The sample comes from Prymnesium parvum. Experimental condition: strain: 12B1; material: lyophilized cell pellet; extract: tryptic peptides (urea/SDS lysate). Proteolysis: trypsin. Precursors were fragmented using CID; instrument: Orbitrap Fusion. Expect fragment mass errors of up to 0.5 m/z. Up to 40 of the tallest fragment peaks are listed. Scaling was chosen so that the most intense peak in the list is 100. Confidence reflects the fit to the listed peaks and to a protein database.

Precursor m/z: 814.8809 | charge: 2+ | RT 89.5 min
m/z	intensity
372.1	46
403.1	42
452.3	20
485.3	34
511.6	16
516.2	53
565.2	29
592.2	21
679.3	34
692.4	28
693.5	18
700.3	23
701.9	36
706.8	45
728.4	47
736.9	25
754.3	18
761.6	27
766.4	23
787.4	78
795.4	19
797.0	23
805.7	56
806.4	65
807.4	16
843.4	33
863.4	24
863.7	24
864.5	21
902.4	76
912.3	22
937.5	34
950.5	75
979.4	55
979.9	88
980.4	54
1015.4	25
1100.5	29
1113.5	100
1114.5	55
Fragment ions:
- 592.2: y5
- 806.4: y7
- 863.4: y8
- 950.5: y9
- 1113.5: y10
- 706.8: y12 2+
- 403.1: b3
- 516.2: b4
- 679.3: b5
- 766.4: b6
- 805.7: parent-H2O 2+
- 807.4: y7 isotope
- 1114.5: y10 isotope
Match: SEWIYSGTLDC[Carbamidomethyl]AVK
Match confidence: confident, 99%
Mods: carbamidomethylation on C11
Formula: C72H109N17O24S
Precursor mass error: -4.9 ppm
Intensity explained: 39%
Bond coverage: 7 of 13
Protein match: ADP/ATP translocase (AB1Y20_013165, A0AB34IJT9)
Residues: 272-285
Taxon: Prymnesium parvum
Neutral mass: 1627.747 Da
Order not fixed by the main ion series: S1-E2, T8-L9, D10-K14